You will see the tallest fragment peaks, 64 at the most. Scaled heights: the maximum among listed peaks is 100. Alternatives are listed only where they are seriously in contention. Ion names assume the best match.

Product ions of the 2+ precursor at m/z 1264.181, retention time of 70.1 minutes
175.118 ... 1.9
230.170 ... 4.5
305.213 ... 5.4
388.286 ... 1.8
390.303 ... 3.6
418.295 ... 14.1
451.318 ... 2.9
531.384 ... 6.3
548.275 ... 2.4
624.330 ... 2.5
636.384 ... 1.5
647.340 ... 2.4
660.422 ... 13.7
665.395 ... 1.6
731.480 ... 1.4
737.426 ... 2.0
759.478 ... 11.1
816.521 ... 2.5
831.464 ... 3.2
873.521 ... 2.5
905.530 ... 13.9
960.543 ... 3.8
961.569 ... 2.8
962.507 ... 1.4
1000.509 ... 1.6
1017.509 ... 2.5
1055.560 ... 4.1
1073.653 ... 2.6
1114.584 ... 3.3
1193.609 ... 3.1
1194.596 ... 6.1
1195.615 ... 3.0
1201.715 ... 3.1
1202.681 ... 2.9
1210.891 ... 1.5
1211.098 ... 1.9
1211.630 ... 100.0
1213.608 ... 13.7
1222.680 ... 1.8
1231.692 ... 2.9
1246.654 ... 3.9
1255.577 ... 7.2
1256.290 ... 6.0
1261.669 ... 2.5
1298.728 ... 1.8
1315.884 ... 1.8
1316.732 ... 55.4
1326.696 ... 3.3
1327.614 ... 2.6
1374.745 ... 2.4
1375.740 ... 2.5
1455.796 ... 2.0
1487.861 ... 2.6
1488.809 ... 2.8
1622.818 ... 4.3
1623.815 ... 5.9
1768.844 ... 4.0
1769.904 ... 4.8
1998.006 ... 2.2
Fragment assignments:
175.118	y1 +R
548.275	y5
647.340	y6 +V
831.464	y8 +LA
1114.584	y11 +PGE
1211.630	y12 +P
1055.560	y21++
418.295	b1 +(+304.21)-I
531.384	b2 +L
660.422	b3 +E
816.521	b5 +VG
873.521	b6 +G
1073.653	b8 +SL
1201.715	b9 +Q
1316.732	b10 +D
1000.509	y10-NH3
1193.609	y12-H2O
1194.596	y12-NH3
1298.728	b10-H2O
390.303	a1
305.213	intact tag
Match: (+304.21)-ILEVGGSLQDPPGELAVTANSR
Chance of being right: 99%
Calculated mass: 2526.3614 Da
Cleavages seen: 13 of 21
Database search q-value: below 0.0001
From protein: Protein unc-45 homolog A (UNC45A, Q9H3U1)
Location: 347-368
Species: Homo sapiens
Neutral mass: 2526.347 Da

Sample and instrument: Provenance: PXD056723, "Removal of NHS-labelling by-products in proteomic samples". The study's record names Homo sapiens and Bos taurus. The study develops a post-labelling treatment to reverse over-labelling of serine, threonine and tyrosine residues by NHS-ester isobaric (TMT) reagents, aiming to improve identification and quantitation. A BSA/casein digest was treated with methanol, ammonium hydroxide, hydroxylamine or methylamine, and TMTpro-labelled Expi293 human cell peptides were quenched with Tris, hydroxylamine or methylamine, then pooled and phospho-enriched to test compatibility with phosphopeptides. Recorded for this sample: strain: Expi293; material: cell line tryptic peptides; treatment: Tris quench. Proteolytic enzyme: trypsin. MS/MS on Orbitrap Ascend, fragmentation by HCD.